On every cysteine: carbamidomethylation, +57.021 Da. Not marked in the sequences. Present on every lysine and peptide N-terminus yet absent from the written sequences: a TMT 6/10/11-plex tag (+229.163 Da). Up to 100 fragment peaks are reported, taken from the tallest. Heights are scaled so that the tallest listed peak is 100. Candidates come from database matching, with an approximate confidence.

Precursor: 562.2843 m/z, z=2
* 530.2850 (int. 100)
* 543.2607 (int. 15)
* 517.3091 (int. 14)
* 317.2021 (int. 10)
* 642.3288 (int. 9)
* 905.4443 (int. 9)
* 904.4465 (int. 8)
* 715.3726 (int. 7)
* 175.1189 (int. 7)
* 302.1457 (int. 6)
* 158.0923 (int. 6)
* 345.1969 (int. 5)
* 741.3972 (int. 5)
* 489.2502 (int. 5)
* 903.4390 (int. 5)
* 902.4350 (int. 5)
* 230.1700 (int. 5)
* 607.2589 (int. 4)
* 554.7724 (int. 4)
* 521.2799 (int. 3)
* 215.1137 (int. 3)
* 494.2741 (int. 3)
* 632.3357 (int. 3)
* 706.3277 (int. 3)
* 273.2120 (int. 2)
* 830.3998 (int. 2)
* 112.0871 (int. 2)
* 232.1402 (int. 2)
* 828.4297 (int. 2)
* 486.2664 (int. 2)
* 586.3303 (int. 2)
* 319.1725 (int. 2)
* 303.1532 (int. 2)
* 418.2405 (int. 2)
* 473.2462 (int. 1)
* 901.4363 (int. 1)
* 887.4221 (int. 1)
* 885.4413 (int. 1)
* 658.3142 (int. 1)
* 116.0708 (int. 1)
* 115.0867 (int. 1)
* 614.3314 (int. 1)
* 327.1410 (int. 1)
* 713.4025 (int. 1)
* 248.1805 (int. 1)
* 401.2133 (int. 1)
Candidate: DM(+15.99)DVVSGR
Reliability: firm, 99%
Formula: C42[13C]4H79N12[15N]O17S
Mass error: -0.1 ppm
Intensity explained: 77%
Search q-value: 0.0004
Peak assignments: 112.0871: R-NH3 immonium, 158.0923: y1-NH3, 175.1189: y1, 215.1137: y2-NH3, 230.1700: whole tag, 232.1402: y2, 302.1457: y3-NH3, 317.2021: a1, 319.1725: y3, 345.1969: b1, 401.2133: y4-NH3, 418.2405: y4, 517.3091: y5, 530.2850: precursor-CH4SO²⁺, 543.2607: b3-CH4SO, 607.2589: b3, 614.3314: y6-H2O, 632.3357: y6, 642.3288: b4-CH4SO, 706.3277: b4, 715.3726: y7-CH4SO, 741.3972: b5-CH4SO, 828.4297: b6-CH4SO

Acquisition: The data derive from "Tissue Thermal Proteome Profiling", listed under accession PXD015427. Species: Rattus norvegicus. Digestion enzyme: trypsin. Data were collected with HCD fragmentation on Q Exactive.